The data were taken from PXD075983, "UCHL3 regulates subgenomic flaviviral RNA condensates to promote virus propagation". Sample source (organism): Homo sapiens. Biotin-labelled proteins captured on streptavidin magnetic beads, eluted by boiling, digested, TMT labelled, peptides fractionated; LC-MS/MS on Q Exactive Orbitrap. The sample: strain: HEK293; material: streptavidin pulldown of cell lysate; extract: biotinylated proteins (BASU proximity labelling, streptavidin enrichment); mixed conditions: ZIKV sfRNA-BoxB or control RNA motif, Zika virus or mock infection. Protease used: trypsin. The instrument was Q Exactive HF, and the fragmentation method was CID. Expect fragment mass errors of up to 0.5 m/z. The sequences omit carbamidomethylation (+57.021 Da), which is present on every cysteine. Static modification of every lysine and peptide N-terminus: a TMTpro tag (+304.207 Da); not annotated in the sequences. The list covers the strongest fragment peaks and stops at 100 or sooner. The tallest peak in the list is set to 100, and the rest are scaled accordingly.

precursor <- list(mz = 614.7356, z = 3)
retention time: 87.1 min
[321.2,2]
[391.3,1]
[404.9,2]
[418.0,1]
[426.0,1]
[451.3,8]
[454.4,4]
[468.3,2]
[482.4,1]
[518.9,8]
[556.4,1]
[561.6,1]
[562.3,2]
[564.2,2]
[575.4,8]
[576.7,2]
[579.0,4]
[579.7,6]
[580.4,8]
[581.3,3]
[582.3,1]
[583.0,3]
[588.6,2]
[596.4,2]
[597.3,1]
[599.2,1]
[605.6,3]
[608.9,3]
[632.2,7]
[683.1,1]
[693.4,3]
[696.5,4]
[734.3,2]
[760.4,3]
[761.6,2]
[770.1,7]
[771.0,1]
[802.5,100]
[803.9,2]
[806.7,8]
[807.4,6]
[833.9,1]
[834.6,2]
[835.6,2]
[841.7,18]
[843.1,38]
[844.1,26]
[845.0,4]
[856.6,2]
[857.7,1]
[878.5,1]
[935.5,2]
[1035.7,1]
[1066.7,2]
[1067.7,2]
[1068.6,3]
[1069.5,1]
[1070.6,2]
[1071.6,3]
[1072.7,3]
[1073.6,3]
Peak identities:
y1: 451.3
y2: 580.4
y3: 693.4
y4: 806.7
y5: 935.5
b3^2+: 454.4
b4^2+: 518.9
b5^2+: 575.4
b6^2+: 632.2
b7^2+: 696.5
y2-18: 562.3
y2 isotope: 581.3
Leading candidate: AKVELIEK
Assignment confidence: 99%
Mods: only the fixed ones
Chemical formula: C66[13C]21H151N13[15N]6O22
Explained intensity: 19%
Bonds covered: 5 of 7
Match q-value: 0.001
Source protein: Centromere protein F (CENPF, P49454)
Observed mass: 1841.185 Da
Order not fixed by the main ion series: A1-V3